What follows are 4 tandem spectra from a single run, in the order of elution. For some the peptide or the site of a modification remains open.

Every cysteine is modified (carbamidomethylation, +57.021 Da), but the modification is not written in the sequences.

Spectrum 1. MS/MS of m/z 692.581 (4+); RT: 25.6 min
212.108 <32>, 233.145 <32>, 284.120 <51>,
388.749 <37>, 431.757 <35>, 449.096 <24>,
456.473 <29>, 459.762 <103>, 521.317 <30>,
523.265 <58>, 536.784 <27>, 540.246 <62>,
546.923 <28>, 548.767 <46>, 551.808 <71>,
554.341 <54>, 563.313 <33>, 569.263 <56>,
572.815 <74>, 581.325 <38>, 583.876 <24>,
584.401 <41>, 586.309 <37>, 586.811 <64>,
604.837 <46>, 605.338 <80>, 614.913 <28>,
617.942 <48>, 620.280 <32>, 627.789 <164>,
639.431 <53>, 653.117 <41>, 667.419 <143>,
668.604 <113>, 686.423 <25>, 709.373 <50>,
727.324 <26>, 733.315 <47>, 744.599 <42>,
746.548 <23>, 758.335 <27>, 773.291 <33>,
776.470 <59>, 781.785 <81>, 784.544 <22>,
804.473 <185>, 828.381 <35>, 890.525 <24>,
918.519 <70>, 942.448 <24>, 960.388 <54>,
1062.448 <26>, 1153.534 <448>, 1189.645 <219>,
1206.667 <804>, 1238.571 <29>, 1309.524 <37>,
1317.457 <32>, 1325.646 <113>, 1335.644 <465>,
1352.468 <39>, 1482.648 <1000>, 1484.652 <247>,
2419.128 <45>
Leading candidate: RVLGQLHGGPSSCSATGADRSDYYGR
Confidence in the match: toss-up
Matched peaks: 1189.65 -> b12 | 804.47 -> b7 | 667.42 -> b6 | 459.76 -> b9 2+ | 551.81 -> b11 2+ | 918.52 -> b9 | 586.81 -> b12-NH3 2+ | 554.34 -> b5 | 586.31 -> b12-H2O 2+ | 890.53 -> a9

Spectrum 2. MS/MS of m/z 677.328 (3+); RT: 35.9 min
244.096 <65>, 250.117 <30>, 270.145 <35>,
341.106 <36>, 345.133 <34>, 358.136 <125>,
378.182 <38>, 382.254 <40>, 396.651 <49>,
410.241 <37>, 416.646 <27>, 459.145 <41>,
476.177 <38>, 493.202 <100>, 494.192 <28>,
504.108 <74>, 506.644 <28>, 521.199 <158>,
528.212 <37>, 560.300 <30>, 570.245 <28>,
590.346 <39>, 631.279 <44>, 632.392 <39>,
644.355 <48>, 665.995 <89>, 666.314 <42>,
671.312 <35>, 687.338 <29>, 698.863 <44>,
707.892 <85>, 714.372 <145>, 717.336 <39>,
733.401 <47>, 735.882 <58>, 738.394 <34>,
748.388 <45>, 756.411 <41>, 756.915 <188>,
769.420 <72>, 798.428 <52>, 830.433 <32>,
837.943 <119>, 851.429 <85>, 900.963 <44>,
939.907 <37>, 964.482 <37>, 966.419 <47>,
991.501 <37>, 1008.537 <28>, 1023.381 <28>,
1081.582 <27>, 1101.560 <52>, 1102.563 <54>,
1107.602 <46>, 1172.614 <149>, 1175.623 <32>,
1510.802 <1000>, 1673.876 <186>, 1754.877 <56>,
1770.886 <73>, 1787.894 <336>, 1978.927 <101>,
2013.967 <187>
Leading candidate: no confident match

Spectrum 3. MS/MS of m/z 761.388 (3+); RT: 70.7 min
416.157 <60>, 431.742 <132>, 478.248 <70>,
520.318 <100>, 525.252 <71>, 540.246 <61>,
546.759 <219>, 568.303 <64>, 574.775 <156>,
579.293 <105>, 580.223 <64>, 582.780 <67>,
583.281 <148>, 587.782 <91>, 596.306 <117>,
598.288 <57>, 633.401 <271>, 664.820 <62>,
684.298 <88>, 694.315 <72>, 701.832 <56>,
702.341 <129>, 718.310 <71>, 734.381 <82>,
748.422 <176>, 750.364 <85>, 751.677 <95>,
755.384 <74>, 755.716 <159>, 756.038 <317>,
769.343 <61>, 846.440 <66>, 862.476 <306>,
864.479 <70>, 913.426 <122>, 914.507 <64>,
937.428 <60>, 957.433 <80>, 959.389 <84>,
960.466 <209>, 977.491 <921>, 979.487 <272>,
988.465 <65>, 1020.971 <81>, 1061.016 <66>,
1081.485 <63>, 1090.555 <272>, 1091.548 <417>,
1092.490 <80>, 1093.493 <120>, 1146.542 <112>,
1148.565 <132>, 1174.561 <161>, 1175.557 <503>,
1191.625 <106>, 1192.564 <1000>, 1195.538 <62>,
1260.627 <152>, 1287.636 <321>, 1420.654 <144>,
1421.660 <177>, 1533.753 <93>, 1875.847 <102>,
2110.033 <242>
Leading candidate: no confident match

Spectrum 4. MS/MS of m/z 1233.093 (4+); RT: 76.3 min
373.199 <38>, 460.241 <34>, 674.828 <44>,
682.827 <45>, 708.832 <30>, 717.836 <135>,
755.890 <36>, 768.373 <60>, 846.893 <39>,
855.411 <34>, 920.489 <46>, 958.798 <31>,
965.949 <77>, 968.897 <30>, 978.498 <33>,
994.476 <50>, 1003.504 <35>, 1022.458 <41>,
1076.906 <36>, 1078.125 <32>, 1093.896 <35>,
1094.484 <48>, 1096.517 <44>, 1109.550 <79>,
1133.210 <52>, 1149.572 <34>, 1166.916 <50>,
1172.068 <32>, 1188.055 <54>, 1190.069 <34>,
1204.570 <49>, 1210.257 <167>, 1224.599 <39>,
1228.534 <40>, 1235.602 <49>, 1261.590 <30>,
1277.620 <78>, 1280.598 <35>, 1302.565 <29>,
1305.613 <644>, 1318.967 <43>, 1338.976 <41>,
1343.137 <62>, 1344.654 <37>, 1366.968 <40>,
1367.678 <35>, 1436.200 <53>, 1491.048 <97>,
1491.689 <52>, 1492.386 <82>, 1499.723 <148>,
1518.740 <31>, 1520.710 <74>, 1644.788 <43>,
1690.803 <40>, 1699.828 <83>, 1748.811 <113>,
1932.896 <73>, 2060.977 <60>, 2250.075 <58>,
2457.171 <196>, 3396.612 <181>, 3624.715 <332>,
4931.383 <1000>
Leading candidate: no reliable match

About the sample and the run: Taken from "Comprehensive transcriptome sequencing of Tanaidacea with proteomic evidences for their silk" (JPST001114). Source organism: Zeuxo ezoensis. Sample conditions: run type: blank. Protein digestion was performed with trypsin. Instrument: timsTOF Pro.